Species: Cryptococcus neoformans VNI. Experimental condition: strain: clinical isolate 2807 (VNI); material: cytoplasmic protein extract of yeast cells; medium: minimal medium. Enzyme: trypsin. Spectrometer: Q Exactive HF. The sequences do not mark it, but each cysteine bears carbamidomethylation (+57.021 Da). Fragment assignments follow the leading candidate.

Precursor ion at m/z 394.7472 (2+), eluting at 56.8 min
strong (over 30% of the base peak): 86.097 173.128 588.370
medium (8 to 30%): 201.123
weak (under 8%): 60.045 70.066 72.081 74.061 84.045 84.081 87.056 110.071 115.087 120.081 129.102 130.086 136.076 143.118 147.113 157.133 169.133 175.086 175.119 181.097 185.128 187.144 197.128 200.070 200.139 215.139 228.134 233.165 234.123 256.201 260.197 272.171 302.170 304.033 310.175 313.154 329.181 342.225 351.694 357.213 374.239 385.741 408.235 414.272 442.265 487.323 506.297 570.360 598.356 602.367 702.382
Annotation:
ion	m/z
y1+ +K	147.11
y2+ +L	260.20
y3+ +N	374.24
y4+ +L	487.32
y5+ +T	588.37
b2+ +SL	201.12
b3+ +T	302.17
y1-H2O+	129.10
y1-NH3+	130.09
y3-NH3+	357.21
y5-H2O+	570.36
y6-H2O++	342.23
a1+	60.05
a2+	173.13
precursor-H2O++	385.74
internal LT-CO	187.14
internal LT-H2O	197.13
internal LN-CO	200.14
internal LT	215.14
internal LN	228.13
internal TLN	329.18
internal LTLN	442.27
imm T	74.06
imm K-NH3	84.08
imm L/I	86.10
imm N	87.06
Top candidate: SLTLNLK
Probability: 80%
Other possibilities: SITLNLK (prob. 20%)
These differ only by I and L, which have the same mass.
Measured neutral mass: 787.480 Da